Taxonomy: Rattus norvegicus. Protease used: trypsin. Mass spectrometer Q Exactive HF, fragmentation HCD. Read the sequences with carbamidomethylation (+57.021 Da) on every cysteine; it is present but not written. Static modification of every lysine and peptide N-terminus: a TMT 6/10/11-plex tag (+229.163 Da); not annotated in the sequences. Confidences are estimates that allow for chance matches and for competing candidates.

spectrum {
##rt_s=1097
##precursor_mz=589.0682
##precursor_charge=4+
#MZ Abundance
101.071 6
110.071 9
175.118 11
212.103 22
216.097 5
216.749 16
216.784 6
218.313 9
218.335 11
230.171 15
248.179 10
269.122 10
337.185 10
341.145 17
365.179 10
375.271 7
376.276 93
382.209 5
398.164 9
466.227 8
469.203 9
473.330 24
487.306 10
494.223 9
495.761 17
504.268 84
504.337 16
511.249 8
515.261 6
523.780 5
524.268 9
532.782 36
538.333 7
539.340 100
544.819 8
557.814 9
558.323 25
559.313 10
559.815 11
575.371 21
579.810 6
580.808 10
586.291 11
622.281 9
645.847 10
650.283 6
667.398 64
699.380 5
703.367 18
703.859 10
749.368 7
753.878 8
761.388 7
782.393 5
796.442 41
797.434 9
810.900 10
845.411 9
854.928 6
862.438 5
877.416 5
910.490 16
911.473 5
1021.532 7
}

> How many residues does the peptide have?
Residues: 17.

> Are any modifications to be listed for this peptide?
None to report.

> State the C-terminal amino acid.
Lysine, written K.

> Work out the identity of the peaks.
y1 +K 376.276 | y2 +Q 504.337 | y3 +A 575.371 | b5 2+ 487.306 | b6 2+ +D 544.819 | b8 2+ +SD 645.847 | b9 2+ +D 703.367 | b10 2+ +T 753.878 | b11 2+ +G 782.393 | b12 2+ +G 810.900 | b13-H2O 2+ 845.411 | internal-TGG 216.097 | immonium Q 101.071 | intact tag 230.171

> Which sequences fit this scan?
KSAEVDSDDTGGSAAQK
Certainty: 99%
Lower-ranked matches: none close

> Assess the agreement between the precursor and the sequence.
Calculation gives m/z 589.0667, hence an error of +2.5 ppm.

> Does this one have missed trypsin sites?
1 found, after K1.